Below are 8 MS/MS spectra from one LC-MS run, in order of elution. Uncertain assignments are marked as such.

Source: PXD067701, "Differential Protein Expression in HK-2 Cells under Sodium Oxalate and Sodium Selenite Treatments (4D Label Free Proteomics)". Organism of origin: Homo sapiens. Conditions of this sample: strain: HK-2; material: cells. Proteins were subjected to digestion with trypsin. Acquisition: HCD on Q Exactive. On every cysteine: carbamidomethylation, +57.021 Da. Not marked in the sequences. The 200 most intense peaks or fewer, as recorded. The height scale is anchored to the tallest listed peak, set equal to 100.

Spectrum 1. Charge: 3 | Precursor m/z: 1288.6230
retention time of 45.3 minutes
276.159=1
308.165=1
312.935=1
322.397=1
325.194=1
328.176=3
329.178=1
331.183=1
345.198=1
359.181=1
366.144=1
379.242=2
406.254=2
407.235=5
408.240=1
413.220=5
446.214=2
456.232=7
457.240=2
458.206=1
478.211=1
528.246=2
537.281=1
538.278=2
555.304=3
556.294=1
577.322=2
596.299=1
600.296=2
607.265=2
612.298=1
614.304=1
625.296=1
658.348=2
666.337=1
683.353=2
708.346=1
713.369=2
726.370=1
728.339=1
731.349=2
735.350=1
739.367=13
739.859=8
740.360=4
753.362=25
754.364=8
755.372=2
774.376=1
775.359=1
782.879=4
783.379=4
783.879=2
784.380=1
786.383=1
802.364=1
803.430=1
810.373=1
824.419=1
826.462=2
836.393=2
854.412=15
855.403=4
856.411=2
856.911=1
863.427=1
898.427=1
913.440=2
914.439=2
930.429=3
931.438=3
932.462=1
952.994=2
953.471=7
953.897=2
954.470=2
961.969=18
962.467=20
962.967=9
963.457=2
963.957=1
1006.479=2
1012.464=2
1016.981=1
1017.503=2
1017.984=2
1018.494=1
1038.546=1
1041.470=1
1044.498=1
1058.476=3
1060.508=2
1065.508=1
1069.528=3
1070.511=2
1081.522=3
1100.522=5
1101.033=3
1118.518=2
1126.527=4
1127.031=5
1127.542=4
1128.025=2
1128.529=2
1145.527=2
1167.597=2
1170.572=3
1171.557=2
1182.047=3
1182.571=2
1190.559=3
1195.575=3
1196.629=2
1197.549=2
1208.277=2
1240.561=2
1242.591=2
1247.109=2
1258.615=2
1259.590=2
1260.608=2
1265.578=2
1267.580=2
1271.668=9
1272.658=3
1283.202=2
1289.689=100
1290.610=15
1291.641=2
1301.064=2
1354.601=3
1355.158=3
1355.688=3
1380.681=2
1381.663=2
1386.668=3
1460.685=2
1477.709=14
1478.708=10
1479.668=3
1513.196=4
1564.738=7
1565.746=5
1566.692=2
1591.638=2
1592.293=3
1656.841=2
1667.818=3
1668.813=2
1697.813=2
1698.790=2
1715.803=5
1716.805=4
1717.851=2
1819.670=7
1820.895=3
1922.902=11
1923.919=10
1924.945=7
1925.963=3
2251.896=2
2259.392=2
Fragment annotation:
ion	m/z
y2	276.159
b3	308.165
int(VMQ)	359.181
b4	407.235
b4 M+1	408.240
y3	413.220
int(PVMQ)	456.232
int(PVMQ) M+1	457.240
int(PQDH)	478.211
y4	528.246
b5	538.278
int(PVMQGT)	614.304
b6	666.337
y6-18	735.350
y13^2	739.367
y6	753.362
y6 M+1	754.364
y6 M+2	755.372
y14-17^2	774.376
y14^2	782.879
y14^2 M+1	783.379
y14^2 M+2	783.879
y14^2 M+3	784.380
b8	824.419
y7-18	836.393
y7	854.412
b9-18	863.427
y17^2	913.440
y8	953.471
y8 M+1	954.470
y18^2	961.969
y18^2 M+1	962.467
y18^2 M+2	962.967
y19-18^2	1016.981
y20-18^2	1060.508
y20^2	1069.528
y9	1081.522
y22^2	1126.527
y22^2 M+1	1127.031
y22^2 M+2	1127.542
y23-17^2	1182.047
y23^2	1190.559
y10	1195.575
y24^2	1247.109
b13-17	1267.580
y25^2	1290.610
b14-17	1354.601
y12	1380.681
y13-17	1460.685
y13	1477.709
y13 M+1	1478.708
y14	1564.738
y14 M+1	1565.746
y18	1922.902
y18 M+1	1923.919
First choice: [Gln->pyro-Glu]-QVPVMQGTGM[Oxidation]QGASIQGGSQPGGFSPGQNQVTPQDHEK (strong)
Mods: cyclisation to pyroglutamate on the N-terminus and oxidation on M10
Theoretical neutral mass: 3862.7639 Da
Species: Homo sapiens
Neutral mass: 3862.847 Da
Residues the ladder does not order: Q1-P3, G7-T8, G9-A13, S19-Q20, G22-F24, G27-Q28, P33-Q34, E37-K38

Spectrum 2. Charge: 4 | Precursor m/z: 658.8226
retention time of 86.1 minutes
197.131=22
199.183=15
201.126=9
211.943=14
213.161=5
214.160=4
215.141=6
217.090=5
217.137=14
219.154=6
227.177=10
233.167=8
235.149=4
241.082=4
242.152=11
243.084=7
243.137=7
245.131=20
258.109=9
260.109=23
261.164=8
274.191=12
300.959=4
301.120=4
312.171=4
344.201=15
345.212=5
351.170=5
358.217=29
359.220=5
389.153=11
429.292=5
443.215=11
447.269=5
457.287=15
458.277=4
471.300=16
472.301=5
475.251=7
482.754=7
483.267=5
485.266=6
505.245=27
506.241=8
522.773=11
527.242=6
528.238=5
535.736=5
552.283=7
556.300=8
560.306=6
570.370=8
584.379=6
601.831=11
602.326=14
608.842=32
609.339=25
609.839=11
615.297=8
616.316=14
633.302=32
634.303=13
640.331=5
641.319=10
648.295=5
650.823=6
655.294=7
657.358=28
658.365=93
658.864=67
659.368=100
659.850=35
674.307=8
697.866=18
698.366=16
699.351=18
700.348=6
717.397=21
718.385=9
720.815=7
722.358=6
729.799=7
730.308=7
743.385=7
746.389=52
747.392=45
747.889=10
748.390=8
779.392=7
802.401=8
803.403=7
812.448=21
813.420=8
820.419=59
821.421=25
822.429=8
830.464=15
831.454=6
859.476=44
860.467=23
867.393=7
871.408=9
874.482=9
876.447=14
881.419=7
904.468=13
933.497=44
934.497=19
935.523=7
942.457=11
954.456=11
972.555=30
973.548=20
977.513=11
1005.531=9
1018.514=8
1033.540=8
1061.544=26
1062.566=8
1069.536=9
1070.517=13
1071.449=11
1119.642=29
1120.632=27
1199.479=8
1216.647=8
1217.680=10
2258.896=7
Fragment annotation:
ion	m/z
b2-17	243.084
b2	260.109
b3	389.153
y3	443.215
y8-17^2	522.773
y4	556.300
y5-17	640.331
b13^2	729.799
y13^2	802.401
y6	820.419
y6 M+1	821.421
y6 M+2	822.429
y7	933.497
y7 M+1	934.497
y8	1061.544
First choice: MQEPSAHTFDDAQLQIYTLMHR (strong)
Mods: none
Theoretical neutral mass: 2631.2210 Da
Species: Homo sapiens
Neutral mass: 2631.261 Da
Residues the ladder does not order: M1-Q2, P4-F9, D10-Q13, Y17-T18, M20-R22

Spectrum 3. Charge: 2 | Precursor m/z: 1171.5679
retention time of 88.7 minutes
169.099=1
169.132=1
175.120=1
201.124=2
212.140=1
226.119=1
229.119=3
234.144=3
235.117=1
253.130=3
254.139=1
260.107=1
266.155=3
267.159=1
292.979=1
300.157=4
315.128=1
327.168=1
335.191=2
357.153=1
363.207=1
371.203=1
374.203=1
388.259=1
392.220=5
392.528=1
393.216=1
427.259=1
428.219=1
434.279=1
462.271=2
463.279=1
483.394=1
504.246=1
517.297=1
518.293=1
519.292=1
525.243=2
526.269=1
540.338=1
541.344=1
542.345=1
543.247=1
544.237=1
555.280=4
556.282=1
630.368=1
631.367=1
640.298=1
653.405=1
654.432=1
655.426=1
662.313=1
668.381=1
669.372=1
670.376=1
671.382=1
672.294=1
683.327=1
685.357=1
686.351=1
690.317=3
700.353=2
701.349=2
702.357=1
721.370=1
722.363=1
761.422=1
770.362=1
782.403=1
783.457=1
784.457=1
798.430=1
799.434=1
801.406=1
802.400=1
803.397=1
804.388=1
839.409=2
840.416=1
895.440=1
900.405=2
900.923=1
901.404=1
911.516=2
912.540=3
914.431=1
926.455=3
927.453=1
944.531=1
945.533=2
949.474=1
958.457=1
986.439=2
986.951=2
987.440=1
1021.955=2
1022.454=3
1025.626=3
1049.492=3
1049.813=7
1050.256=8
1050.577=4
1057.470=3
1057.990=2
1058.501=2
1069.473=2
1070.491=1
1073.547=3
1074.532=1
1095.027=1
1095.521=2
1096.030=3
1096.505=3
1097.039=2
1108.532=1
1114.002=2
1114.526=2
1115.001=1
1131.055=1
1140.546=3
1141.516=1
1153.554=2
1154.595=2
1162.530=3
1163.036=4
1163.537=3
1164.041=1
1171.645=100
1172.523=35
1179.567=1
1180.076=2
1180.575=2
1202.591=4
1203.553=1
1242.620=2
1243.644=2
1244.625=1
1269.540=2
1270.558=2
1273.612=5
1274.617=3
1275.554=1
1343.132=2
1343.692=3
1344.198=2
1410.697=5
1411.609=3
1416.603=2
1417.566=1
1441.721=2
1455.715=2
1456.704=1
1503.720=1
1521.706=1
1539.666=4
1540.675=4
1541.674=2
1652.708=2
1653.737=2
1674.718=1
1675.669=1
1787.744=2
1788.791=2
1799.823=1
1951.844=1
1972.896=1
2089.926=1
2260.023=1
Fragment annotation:
ion	m/z
a2	201.124
b2	229.119
y2	234.144
b3	300.157
y3	335.191
y4-18	374.203
y4	392.220
b5	428.219
b6-18	525.243
b6	543.247
y5	555.280
y5 M+1	556.282
a7	662.313
b7-18	672.294
b7	690.317
y14^2	770.362
y7	782.403
y8	839.409
y8 M+1	840.416
b9-18	914.431
y9	926.455
y9 M+1	927.453
y18^2	986.439
y10	1073.547
b11	1140.546
prec-18^2	1162.530
prec-18^2 M+1	1163.036
prec-18^2 M+2	1163.537
prec-18^2 M+3	1164.041
y11	1202.591
y12	1273.612
y12 M+1	1274.617
y13	1410.697
y14-18	1521.706
b16	1674.718
First choice: DIAAGDFIEHAEFSGNLYGTSK (very strong)
Mods: none
Theoretical neutral mass: 2341.0863 Da
Species: Homo sapiens
Neutral mass: 2341.121 Da
Residues the ladder does not order: D1-I2, S21-K22

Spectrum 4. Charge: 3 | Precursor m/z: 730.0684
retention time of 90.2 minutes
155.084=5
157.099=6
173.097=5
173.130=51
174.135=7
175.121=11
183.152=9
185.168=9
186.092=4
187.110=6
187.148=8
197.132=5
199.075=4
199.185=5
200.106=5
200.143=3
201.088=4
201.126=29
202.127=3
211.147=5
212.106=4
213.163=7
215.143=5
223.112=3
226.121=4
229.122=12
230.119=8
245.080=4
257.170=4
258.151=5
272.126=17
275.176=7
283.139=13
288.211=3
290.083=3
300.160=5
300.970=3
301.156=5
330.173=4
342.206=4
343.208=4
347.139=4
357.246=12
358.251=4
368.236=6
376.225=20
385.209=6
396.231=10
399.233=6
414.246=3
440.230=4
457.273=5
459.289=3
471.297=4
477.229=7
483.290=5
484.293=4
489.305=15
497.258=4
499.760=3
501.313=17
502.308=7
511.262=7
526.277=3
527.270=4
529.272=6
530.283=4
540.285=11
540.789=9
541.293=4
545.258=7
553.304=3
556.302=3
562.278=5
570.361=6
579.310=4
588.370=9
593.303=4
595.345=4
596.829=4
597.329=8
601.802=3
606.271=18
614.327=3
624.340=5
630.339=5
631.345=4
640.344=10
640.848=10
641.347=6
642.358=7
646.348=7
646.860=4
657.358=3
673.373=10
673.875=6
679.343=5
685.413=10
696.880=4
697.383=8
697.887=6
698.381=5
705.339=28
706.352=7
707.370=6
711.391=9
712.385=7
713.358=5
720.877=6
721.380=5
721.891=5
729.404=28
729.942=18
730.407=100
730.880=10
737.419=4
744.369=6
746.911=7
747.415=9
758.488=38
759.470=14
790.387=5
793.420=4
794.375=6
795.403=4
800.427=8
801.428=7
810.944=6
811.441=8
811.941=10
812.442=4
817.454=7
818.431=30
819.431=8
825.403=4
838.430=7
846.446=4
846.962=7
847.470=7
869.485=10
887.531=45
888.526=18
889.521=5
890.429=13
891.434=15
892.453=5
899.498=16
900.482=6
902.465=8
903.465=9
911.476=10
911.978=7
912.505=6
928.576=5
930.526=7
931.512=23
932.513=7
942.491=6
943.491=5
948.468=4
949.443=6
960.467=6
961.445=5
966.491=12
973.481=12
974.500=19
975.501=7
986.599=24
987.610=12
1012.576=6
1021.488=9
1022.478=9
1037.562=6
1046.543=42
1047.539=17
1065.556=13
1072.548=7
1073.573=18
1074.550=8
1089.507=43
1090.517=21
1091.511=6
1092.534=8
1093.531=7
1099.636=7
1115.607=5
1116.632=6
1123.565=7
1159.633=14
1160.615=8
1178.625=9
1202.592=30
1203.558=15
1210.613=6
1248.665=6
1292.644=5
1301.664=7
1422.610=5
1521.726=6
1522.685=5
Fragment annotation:
ion	m/z
y2-17	258.151
y2	275.176
int(EGL)	300.160
int(TID)	330.173
int(ELV)	342.206
y3	376.225
int(LVEG)	399.233
y4-18	471.297
y4	489.305
b10^2	545.258
b6	570.361
y5	588.370
b11^2	601.802
b14^2	744.369
y7	758.488
b8	800.427
b8 M+1	801.428
y8	887.531
y8 M+1	888.526
b9	960.467
y9	986.599
y9 M+1	987.610
b10	1089.507
b10 M+1	1090.517
b10 M+2	1091.511
b11	1202.592
b12	1301.664
First choice: KLGGTIDDCELVEGLVLTQK (very strong)
Mods: only the fixed ones
Theoretical neutral mass: 2187.1457 Da
Species: Homo sapiens
Neutral mass: 2187.183 Da
Residues the ladder does not order: K1-I6, Q19-K20

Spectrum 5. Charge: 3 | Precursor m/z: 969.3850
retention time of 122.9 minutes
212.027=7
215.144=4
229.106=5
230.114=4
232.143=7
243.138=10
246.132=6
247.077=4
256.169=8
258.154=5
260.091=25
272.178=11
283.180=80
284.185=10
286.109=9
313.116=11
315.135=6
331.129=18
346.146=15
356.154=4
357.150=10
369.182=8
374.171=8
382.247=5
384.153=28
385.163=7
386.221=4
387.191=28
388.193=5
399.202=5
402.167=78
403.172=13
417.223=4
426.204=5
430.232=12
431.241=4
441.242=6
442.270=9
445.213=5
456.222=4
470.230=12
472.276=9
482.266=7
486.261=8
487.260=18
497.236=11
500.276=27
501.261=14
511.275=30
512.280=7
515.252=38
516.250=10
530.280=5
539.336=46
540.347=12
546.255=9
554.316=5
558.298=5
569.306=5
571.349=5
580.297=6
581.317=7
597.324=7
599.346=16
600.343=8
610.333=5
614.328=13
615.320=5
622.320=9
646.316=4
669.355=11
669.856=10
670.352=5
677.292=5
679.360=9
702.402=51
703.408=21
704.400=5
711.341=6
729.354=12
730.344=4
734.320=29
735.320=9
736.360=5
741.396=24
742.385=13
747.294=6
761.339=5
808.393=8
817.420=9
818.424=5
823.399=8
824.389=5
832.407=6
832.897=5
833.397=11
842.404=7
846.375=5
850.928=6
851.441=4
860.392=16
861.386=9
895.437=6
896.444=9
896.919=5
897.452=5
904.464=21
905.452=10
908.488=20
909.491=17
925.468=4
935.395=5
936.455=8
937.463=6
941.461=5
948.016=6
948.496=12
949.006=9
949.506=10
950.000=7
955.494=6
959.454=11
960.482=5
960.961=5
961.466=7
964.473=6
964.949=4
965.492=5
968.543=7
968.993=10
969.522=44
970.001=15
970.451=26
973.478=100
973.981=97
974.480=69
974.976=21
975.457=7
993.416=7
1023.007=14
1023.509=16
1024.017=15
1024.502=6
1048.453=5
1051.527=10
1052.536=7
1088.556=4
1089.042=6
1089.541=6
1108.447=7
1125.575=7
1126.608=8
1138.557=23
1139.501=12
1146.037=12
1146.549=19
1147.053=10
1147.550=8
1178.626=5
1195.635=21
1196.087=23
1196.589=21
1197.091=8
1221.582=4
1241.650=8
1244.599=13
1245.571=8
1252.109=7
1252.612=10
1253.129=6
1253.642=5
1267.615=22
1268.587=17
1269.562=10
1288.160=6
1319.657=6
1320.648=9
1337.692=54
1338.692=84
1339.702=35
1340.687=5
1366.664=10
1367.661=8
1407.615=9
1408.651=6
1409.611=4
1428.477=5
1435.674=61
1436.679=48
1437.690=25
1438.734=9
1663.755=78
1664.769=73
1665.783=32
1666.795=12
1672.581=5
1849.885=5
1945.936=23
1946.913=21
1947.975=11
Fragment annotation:
ion	m/z
y3-17	369.182
y3	386.221
y4	546.255
y5	677.292
y6	734.320
y6 M+1	735.320
b8	935.395
y8	993.416
b9	1048.453
y9	1108.447
y11	1428.477
y13	1672.581
First choice: ECMLCLGALWDECCDCVGMCNPR (weak)
Neutral mass: 2905.133 Da

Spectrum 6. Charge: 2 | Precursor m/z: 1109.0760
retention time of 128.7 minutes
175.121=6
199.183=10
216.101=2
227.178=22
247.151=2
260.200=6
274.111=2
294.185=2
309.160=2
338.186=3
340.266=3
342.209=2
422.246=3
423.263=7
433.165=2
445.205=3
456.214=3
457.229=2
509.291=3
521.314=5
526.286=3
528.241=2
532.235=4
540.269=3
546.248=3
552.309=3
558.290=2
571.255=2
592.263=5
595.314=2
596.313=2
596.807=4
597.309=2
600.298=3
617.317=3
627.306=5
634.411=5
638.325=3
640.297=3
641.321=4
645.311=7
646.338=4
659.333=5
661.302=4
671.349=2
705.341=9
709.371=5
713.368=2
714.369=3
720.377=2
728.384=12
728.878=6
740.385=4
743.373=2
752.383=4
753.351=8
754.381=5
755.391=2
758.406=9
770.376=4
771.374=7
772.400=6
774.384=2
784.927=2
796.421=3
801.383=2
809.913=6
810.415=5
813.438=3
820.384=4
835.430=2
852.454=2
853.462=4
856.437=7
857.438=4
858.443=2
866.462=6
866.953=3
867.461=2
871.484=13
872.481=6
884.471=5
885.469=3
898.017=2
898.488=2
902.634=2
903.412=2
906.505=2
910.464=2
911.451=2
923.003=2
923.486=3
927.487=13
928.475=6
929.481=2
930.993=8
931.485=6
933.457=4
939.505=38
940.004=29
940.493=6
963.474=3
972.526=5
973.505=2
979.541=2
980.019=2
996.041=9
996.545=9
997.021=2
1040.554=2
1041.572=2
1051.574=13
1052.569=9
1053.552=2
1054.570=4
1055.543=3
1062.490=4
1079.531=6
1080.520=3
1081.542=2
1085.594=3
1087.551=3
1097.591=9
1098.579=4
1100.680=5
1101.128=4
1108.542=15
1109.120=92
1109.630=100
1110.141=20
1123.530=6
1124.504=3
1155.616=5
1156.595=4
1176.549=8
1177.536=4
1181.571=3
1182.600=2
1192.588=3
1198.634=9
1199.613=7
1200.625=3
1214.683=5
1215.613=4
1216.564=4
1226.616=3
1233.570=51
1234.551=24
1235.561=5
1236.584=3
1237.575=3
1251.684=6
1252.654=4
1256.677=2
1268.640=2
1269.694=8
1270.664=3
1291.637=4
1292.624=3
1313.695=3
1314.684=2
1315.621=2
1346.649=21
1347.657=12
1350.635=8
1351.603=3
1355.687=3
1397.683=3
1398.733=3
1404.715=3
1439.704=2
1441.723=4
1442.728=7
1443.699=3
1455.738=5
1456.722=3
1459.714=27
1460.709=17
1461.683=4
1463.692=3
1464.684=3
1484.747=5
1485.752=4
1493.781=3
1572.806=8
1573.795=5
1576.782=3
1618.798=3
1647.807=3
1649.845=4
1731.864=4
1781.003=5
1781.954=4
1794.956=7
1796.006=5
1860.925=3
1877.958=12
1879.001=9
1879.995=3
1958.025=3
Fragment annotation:
ion	m/z
y1	175.121
int(LIL)	340.266
b5	532.235
y5	592.263
a6	617.317
b6-18	627.306
b6	645.311
y6	705.341
b7-18	740.385
b7	758.406
y7	820.384
b8-18	853.462
b8	871.484
b8 M+1	872.481
y8	933.457
b10	1041.572
y9	1062.490
b11	1155.616
y10	1176.549
y11	1233.570
y12	1346.649
y12 M+1	1347.657
y13-18	1441.723
y13-17	1442.728
y13	1459.714
y13 M+1	1460.709
y14	1572.806
First choice: VTSEDLILIGNELDLACGER (very strong)
Mods: only the fixed ones
Theoretical neutral mass: 2216.0995 Da
Species: Homo sapiens
Neutral mass: 2216.137 Da
Residues the ladder does not order: V1-D5, A16-E19

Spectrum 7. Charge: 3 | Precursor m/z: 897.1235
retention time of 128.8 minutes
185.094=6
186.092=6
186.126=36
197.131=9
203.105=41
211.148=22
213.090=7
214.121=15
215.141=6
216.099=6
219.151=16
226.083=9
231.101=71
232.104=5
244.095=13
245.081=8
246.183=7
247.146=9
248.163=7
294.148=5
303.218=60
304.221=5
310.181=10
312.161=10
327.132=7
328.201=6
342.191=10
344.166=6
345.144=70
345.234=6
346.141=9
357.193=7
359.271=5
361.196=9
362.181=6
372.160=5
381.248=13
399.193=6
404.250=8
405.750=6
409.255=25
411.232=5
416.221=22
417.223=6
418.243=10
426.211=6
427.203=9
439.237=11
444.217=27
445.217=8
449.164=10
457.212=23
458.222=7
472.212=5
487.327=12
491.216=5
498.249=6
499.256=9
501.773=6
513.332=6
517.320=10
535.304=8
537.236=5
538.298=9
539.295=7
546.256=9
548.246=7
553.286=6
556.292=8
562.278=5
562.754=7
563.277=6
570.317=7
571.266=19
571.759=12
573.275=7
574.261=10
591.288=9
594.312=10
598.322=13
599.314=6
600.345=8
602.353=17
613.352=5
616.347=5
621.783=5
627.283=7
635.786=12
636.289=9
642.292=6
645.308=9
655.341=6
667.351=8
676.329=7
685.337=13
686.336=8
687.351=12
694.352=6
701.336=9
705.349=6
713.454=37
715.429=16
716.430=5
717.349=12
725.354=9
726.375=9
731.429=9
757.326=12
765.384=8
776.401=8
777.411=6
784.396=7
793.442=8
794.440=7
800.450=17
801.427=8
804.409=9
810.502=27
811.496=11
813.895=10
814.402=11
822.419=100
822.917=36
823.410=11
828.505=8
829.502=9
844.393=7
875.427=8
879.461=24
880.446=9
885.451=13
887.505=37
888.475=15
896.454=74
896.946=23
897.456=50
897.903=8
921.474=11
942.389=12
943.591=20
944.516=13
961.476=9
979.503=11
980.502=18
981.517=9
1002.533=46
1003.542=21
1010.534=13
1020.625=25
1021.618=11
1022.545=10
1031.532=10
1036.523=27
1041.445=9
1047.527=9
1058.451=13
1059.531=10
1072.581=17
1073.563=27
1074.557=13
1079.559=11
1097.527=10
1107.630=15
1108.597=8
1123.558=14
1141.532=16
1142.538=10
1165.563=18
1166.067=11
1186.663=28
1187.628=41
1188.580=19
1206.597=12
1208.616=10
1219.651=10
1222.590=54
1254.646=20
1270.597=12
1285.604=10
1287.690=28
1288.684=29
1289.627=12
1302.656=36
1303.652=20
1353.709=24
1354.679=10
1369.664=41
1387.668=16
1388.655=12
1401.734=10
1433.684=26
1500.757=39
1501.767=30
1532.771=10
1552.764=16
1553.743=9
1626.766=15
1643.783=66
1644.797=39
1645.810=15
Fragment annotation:
ion	m/z
b3	346.141
y4-18	458.222
y11-17^2	627.283
y11^2	635.786
y11^2 M+1	636.289
b5	645.308
y12-18^2	676.329
y12^2	685.337
y14^2	813.895
y14^2 M+1	814.402
b14-18^2	822.419
b14-18^2 M+1	822.917
b15-18^2	879.461
b15^2	888.475
y19^2	1079.559
b10	1219.651
y11	1270.597
b11-18	1302.656
b11-18 M+1	1303.652
y12	1369.664
b12-18	1401.734
y14	1626.766
First choice: DVMWIGFLTRTVLENSTSYEEAK (weak); or QEDKDDLDVTELTNEDLLDQLVK picked at isotope +1 (very weak)
Neutral mass: 2688.349 Da

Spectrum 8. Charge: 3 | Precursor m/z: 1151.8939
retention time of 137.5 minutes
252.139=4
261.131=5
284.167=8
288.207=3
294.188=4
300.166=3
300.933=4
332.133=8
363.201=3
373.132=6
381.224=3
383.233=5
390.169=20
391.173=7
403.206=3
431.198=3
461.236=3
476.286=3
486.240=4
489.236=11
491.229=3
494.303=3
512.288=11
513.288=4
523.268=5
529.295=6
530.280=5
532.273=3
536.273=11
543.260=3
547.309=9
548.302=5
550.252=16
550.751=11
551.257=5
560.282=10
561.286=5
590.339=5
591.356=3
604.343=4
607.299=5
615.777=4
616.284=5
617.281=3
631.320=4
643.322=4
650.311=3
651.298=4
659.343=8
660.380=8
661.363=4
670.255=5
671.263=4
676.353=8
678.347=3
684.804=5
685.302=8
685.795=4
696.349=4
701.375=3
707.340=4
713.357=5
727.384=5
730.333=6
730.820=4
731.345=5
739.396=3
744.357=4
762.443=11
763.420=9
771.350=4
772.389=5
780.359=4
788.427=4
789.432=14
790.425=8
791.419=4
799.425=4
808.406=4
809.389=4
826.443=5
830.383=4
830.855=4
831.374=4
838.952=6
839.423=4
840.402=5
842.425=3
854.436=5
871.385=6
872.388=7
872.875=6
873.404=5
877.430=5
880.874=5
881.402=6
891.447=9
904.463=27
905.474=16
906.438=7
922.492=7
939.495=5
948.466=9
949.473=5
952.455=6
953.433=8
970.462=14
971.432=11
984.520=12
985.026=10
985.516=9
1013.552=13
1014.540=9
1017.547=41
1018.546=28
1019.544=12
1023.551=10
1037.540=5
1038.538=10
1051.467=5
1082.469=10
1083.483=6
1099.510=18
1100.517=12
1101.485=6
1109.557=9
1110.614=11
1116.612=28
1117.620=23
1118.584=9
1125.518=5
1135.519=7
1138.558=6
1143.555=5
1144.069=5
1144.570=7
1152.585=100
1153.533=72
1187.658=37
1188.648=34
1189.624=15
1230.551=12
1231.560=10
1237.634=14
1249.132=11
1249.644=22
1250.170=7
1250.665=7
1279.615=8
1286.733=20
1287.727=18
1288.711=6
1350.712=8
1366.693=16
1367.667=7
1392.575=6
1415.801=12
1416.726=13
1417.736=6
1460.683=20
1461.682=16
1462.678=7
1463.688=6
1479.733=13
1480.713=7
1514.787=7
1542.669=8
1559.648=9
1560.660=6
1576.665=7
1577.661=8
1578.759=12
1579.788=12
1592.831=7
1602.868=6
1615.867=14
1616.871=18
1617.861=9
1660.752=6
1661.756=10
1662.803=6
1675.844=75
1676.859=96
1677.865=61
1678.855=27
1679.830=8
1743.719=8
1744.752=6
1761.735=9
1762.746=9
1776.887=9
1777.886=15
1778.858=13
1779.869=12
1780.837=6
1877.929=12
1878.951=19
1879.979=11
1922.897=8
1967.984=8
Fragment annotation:
ion	m/z
y2	288.207
int(PYE)	390.169
int(PYE) M+1	391.173
int(PYEV)	489.236
b5	523.268
y4-18	529.295
y4-17	530.280
y4	547.309
b10^2	550.252
b10^2 M+1	550.751
b10^2 M+2	551.257
b11^2	615.777
b11^2 M+1	616.284
int(PYEVAV)	659.343
y5	660.380
y6	789.432
b15-17^2	830.855
b8	871.385
b16-18^2	880.874
y7	904.463
y7 M+1	905.474
y16^2	939.495
b9-18	952.455
b9-17	953.433
b9	970.462
y8	1017.547
y8 M+1	1018.546
y8 M+2	1019.544
y18-18^2	1023.551
b10-17	1082.469
b10	1099.510
b10 M+1	1100.517
y9	1116.612
y9 M+1	1117.620
y10	1187.658
b11	1230.551
b11 M+1	1231.560
y11	1286.733
y11 M+1	1287.727
b14-17	1559.648
b14-17 M+1	1560.660
b14	1576.665
b14 M+1	1577.661
y14	1675.844
y14 M+1	1676.859
y14 M+2	1677.865
y14 M+3	1678.855
b16-17	1761.735
b16-17 M+1	1762.746
First choice: QASHVSCTVEMCSVTTPYEVAVIDEIQMIR (strong)
Mods: only the fixed ones
Theoretical neutral mass: 3452.6084 Da
Species: Homo sapiens
Neutral mass: 3452.660 Da
Residues the ladder does not order: Q1-V5, S6-T8, C12-V14, P17-E19, Q27-M28, I29-R30